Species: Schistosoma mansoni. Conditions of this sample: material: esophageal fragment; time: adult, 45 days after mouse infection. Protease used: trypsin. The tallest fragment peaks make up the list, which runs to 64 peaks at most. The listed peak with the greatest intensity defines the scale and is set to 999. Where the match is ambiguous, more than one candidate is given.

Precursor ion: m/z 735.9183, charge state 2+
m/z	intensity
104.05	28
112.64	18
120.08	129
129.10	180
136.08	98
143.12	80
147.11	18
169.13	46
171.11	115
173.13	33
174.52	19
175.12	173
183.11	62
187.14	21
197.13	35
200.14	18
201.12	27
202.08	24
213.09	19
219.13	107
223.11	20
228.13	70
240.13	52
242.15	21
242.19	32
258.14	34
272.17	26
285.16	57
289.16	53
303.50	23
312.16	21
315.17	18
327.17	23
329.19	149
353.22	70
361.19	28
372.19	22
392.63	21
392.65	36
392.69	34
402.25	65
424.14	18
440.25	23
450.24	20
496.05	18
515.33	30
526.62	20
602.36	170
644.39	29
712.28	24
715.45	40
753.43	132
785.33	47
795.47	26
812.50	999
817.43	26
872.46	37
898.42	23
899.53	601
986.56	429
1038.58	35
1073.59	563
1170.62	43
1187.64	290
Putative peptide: LGLNSSSPLSLLNR
Match confidence: high
Calculated monoisotopic mass: 1469.8202 Da
Matched intensity: 69%
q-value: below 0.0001
From protein: Sly1-related (A0A3Q0KII1)
Residues: 235-248
Protein's organism: Schistosoma mansoni
Precursor neutral mass: 1469.822 Da
Order taken from the database: L1-G2
Annotated peaks:
  175.12 y1
  289.16 y2
  402.25 y3
  515.33 y4
  602.36 y5
  715.45 y6
  812.50 y7
  899.53 y8
  986.56 y9
  1073.59 y10
  1187.64 y11
  171.11 b2
  795.47 y7-NH3
  143.12 a2
  173.13 int. LS-CO
  183.11 int. LS-H2O
  200.14 int. LN-CO
  201.12 int. LS
  202.08 int. NS
  228.13 int. LN
  285.16 int. GLN
  315.17 int. LNS
  372.19 int. GLNS